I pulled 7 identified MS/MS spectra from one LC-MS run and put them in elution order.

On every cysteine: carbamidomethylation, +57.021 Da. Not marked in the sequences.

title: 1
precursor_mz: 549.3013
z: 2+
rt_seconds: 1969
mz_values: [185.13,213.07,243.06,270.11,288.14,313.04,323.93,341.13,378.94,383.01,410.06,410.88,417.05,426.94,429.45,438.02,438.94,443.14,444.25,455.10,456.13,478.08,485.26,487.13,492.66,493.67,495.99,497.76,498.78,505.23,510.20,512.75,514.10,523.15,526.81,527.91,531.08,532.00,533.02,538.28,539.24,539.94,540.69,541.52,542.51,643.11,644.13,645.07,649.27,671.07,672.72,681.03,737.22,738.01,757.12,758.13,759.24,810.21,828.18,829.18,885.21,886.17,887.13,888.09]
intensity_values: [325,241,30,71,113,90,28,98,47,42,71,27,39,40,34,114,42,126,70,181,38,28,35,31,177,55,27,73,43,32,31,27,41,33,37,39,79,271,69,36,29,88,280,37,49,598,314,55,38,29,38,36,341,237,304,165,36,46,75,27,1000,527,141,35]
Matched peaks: y8+ (885.21), y5+ (643.11), y8+ isotope (886.17), a2+ (185.13), y5+ isotope (644.13), y6+ (757.12), b2+ (213.07), b5+ (455.10), y9++ (492.66), y6+ isotope (758.13), y8++ (443.14), b5-NH3+ (438.02), y2+ (288.14), b4+ (341.13), a4+ (313.04), precursor-H2O++ (539.94), y7+ (828.18), b5-NH3+ isotope (438.94), y3+ (417.05), b5+ isotope (456.13), y7+ isotope (829.18)
Rank 1: LVGANPEEIR (99%)
Precursor mass error: +0.3 ppm
Backbone bonds with an ion: 7 of 9
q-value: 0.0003

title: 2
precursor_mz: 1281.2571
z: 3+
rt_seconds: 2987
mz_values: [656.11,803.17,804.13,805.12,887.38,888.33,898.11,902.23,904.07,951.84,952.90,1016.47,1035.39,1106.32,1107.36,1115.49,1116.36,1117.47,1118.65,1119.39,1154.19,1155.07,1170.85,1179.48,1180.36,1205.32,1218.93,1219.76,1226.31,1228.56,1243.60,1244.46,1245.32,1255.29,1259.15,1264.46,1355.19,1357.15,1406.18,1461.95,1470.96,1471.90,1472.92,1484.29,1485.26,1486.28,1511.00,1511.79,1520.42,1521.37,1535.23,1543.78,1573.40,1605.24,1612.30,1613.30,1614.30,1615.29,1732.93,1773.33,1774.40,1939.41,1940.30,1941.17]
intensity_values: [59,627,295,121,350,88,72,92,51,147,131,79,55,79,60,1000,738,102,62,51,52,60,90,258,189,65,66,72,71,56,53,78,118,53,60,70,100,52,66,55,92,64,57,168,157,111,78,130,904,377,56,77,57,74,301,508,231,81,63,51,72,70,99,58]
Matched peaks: y21++ (1115.49), b29++ (1520.42), y7+ (803.17), y17++ (887.38), b15+ (1612.30), y7+ isotope (804.13), y22++ (1179.48), b14+ (1484.29), b14+ isotope (1485.26), y18++ (951.84), b13+ (1355.19), y8+ (902.23), b28++ (1470.96), y22-NH3++ or y22-H2O++ (1170.85), y21-H2O++ (1106.32), y19++ (1016.47), b29-H2O++ (1511.00), b9+ (898.11), b23++ (1218.93), b27++ (1406.18), y11+ (1205.32), b22++ (1154.19)
Rank 1: AVVEEAVEAKEEAEQPTEEPAAEEASSEVPAEKTEE (90%)
Precursor mass error: +1.5 ppm
Backbone bonds with an ion: 13 of 35
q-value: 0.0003

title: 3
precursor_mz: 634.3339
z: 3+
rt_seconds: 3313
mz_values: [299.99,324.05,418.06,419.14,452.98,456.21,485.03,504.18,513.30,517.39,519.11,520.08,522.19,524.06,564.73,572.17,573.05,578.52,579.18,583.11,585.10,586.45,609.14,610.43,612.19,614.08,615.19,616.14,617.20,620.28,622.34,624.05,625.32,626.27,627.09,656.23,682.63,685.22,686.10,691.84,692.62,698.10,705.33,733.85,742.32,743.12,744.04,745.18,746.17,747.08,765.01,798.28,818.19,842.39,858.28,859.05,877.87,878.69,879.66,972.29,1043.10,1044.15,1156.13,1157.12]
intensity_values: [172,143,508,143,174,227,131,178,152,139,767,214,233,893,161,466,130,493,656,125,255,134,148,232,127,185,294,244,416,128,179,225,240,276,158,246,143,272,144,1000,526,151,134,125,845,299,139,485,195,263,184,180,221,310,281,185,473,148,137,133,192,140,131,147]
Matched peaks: b14++ (691.84), b15++ (742.32), y5+ (519.11), b12++ (579.18), y4+ (418.06), y7+ (745.18), b18++ (877.87), b17++ (842.39), y6-NH3+ (615.19), b8+ (858.28), b13-H2O++ (626.27), y11++ or b11++ (522.19), b9-H2O++ (456.21), y5+ isotope (520.08), y7+ isotope (746.17), b3+ (299.99), b11-H2O++ or y11-H2O++ (513.30), y4+ isotope (419.14)
Rank 1: VAEAEEQTAGGLLLTEAAK (90%)
Precursor mass error: +0.5 ppm
Backbone bonds with an ion: 7 of 18
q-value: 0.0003

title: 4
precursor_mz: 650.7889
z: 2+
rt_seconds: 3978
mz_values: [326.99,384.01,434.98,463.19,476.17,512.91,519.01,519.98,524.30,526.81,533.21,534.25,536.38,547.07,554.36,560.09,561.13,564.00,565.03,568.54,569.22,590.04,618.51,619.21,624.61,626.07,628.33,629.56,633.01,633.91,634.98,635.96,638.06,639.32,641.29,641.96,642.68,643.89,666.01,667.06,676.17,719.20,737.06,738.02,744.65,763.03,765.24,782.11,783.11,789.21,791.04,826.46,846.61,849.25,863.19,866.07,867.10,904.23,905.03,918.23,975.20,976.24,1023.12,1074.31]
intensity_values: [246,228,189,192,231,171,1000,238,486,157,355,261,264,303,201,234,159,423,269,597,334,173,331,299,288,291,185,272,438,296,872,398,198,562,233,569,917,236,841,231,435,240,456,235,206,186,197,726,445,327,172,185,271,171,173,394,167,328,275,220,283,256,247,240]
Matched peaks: y4+ (519.01), b6+ (634.98), y5+ (666.01), b7+ (782.11), y6+ (737.06), b7+ isotope (783.11), b5+ (564.00), b6+ isotope (635.96), y7+ (866.07), y4+ isotope (519.98), y6+ isotope (738.02), y5+ isotope (667.06), b4+ (434.98), y7+ isotope (867.10)
Rank 1: SSFIEAFQQDE (90%)
Precursor mass error: +1.0 ppm
Backbone bonds with an ion: 4 of 10
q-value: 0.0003

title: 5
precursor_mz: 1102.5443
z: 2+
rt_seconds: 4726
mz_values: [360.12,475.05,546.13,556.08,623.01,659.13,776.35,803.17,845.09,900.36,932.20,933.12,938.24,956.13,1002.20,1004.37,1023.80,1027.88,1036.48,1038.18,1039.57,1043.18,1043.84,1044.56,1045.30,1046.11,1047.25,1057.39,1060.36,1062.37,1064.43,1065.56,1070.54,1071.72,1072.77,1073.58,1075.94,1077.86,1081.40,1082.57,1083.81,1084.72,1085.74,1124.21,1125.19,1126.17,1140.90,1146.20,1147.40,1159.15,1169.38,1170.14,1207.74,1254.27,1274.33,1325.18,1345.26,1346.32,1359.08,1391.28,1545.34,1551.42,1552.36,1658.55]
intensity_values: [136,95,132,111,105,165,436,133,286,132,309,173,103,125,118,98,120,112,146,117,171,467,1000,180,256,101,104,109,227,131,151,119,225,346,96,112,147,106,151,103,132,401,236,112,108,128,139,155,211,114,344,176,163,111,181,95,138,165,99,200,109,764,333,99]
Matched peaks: y9+ (932.20), y8+ (845.09), y10+ (1045.30), y12+ (1274.33), y9+ isotope (933.12), b7+ or y6+ (659.13), y3+ (360.12), y5+ (546.13), y10+ isotope (1046.11), b17+ (1658.55), y4+ (475.05)
Rank 1: DALNSASSLAQTLSGELADGQR (99%)
Precursor mass error: +1.1 ppm
Backbone bonds with an ion: 7 of 21
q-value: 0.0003

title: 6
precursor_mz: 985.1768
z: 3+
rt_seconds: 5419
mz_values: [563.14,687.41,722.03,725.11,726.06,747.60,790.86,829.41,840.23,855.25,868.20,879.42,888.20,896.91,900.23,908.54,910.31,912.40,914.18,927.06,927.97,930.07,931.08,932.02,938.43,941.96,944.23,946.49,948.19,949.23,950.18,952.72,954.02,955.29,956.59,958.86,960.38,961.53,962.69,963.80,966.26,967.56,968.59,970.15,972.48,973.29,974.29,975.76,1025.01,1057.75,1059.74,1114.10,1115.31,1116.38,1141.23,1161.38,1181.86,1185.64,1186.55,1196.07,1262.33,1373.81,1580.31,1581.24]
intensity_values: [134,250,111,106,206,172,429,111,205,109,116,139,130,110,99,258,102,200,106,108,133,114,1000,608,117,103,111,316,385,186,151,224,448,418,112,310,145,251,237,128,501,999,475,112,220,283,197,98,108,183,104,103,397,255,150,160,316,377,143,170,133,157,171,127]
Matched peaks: y14++ (790.86), y21++ (1115.31), y17++ (946.49), b14++ (687.41), y7+ or y15++ (840.23), b21++ (1057.75), y13++ (747.60), b23++ (1196.07), b14+ (1373.81), b15-H2O++ (722.03), b19++ (944.23), y16++ (896.91), b22++ (1114.10)
Rank 1: ALSSAYMPIGAVLVSPEISQVIYSESNK (90%)
Precursor mass error: -2.3 ppm
Backbone bonds with an ion: 9 of 27
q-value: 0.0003

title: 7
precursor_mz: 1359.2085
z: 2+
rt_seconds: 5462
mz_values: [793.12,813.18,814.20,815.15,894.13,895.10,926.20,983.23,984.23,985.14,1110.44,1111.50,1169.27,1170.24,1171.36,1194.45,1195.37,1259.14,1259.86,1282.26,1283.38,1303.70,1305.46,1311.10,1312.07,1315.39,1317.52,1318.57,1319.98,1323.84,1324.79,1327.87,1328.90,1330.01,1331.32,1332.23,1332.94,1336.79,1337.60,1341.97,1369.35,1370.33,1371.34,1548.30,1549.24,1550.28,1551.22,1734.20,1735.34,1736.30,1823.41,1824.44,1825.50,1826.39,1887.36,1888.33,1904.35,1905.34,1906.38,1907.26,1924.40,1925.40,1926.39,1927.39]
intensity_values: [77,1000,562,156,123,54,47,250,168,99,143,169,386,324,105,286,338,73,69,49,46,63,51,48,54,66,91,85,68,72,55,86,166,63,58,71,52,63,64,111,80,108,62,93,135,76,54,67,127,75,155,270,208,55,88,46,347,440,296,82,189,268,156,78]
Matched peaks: b18+ (1905.34), b18+ isotope (1906.38), y16+ (1824.44), y17+ (1925.40), y16+ isotope (1825.50), y17+ isotope (1926.39), b15+ (1549.24), b16+ (1735.34), b18-H2O+ (1887.36), b15+ isotope (1550.28), b16+ isotope (1736.30), b18-H2O+ isotope (1888.33)
Rank 1: AEEPAPVVTPEEVSIWGIPLLADER (99%)
Precursor mass error: +2.4 ppm
Backbone bonds with an ion: 5 of 24
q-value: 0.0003

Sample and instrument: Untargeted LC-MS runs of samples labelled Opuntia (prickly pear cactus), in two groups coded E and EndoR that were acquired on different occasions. Digested with trypsin. Peptide fragmentation: CID. MS2 resolution: low (0.5 m/z tolerance).